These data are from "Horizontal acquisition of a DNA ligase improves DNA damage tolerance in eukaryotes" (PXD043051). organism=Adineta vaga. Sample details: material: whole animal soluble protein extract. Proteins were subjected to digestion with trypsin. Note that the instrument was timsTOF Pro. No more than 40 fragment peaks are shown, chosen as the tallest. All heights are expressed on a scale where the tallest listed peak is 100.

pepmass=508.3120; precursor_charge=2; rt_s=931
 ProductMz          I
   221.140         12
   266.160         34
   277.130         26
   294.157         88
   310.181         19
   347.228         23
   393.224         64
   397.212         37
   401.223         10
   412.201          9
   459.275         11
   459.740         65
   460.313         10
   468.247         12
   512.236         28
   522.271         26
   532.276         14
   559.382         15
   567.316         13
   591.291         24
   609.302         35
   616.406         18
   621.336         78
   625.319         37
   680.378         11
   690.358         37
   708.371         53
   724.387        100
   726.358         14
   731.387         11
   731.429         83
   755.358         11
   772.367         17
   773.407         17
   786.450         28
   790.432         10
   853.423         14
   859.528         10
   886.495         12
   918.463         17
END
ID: VGKDGVITVK (90%)
PTMs: none | Molecular formula: C45H82N12O14 | Calculated monoisotopic mass: 1014.6073 Da | Bonds covered: 6 of 9 | Precursor neutral mass: 1014.609 Da | Order not fixed by the main ion series: V1-G2, T8-K10
Assigned peaks: y3+ at 347.23 | y4+ at 460.31 | y5+ at 559.38 | y6+ at 616.41 | y7+ at 731.43 | y8+ at 859.53